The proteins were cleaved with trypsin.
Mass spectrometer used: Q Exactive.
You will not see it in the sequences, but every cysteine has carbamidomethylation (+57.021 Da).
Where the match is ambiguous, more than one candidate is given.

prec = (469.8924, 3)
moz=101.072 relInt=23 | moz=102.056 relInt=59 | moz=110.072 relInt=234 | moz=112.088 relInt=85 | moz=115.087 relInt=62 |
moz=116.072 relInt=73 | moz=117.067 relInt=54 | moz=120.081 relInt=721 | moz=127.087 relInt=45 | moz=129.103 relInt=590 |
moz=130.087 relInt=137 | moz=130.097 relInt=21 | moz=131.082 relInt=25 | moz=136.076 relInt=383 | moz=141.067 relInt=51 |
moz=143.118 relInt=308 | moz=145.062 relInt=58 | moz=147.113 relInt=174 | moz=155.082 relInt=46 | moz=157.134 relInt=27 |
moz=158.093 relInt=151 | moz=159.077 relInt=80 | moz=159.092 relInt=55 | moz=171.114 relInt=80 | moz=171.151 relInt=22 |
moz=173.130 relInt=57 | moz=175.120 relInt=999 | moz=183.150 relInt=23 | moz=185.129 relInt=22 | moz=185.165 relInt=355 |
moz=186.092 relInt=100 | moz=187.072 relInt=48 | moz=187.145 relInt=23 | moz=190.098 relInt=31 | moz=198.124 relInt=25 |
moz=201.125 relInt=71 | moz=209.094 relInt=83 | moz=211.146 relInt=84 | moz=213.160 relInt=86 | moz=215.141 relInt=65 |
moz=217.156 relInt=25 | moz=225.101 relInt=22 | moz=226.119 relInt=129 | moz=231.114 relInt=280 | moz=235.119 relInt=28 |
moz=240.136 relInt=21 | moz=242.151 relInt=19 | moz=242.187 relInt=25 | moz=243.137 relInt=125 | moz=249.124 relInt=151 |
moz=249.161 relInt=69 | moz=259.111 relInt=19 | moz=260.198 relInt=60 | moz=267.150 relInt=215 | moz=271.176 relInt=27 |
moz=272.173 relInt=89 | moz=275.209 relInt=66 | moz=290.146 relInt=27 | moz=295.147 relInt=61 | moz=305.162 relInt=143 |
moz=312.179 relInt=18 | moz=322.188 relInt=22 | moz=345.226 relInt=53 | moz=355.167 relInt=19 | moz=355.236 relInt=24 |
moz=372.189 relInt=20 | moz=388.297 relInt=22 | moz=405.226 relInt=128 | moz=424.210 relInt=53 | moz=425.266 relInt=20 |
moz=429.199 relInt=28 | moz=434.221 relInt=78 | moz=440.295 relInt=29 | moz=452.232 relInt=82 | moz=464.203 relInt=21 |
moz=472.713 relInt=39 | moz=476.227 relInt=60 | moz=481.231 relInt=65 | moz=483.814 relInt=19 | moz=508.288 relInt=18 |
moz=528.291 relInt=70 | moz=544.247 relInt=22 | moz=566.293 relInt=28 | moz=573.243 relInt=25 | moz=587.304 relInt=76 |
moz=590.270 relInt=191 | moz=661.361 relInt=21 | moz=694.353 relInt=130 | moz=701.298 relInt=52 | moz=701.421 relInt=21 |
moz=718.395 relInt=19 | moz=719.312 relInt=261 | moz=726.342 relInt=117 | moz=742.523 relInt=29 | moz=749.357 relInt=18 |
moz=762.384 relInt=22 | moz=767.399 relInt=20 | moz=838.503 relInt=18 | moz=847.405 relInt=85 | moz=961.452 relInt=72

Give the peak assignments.
175.120 y1 | 290.146 y2 | 476.227 y3 | 590.270 y4 | 719.312 y5 | 847.405 y6 | 424.210 y6^2 | 961.452 y7 | 481.231 y7^2 | 158.093 y1-NH3 | 573.243 y4-NH3 | 701.298 y5-H2O | 472.713 y7-NH3^2 | 259.111 b2-H2O | 544.247 b5-NH3 | 102.056 a1 | 249.124 a2 | 372.189 int(NKE) | 112.088 immonium R-NH3 | 120.081 immonium F | 159.092 immonium W

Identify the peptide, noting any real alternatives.
EFAVNKENWDR 99%

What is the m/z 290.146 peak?
m/z 290.146 = y2; the last 2 residues (DR), charge 1+.

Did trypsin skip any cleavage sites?
1, after K6.